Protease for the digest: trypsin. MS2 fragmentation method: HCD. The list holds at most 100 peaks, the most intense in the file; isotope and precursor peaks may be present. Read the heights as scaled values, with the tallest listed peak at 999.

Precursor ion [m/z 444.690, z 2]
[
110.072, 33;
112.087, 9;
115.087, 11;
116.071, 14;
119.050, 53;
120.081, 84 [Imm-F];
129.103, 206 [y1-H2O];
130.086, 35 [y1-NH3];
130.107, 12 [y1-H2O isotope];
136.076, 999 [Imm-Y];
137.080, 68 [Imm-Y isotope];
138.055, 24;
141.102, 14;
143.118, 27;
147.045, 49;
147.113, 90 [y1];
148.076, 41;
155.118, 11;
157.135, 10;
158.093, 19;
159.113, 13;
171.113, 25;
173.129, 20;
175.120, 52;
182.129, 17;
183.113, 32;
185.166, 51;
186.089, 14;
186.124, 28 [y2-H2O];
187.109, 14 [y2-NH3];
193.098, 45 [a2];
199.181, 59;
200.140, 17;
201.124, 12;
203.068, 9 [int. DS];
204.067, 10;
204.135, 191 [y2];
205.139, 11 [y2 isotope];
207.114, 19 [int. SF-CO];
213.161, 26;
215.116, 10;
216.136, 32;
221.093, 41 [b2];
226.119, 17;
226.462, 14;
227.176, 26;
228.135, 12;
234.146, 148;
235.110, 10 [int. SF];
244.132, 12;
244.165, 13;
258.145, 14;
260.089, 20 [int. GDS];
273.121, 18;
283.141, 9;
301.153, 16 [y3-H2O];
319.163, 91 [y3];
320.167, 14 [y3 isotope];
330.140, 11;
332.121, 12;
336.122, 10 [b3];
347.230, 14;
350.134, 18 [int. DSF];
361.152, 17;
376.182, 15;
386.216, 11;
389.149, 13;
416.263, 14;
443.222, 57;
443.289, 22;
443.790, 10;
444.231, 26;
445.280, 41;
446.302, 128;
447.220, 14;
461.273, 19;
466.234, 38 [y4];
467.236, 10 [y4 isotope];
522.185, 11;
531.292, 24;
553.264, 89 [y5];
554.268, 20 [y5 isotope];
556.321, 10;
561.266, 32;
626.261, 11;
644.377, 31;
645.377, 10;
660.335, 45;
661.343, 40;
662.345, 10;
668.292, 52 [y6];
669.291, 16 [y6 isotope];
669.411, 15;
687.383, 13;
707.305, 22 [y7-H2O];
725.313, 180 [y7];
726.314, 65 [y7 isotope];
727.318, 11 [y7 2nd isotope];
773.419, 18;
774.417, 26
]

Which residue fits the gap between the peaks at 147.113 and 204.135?
The residue mass of glycine (G) is 57.021, which matches the gap of 57.022.

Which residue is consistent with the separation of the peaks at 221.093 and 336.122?
That is a gap of 115.029, so it matches aspartate (D) (residue mass 115.027).

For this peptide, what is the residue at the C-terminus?
Residue: lysine (K).

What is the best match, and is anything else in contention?
#1 YGDSFDGK, secure, 99%

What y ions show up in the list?
y1, y2, y3, y4, y5, y6 and y7.

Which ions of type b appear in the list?
b2 and b3.

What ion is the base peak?
The peak at m/z 136.076 comes from Imm-Y, that is, the immonium ion of tyrosine.

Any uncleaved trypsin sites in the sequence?
None.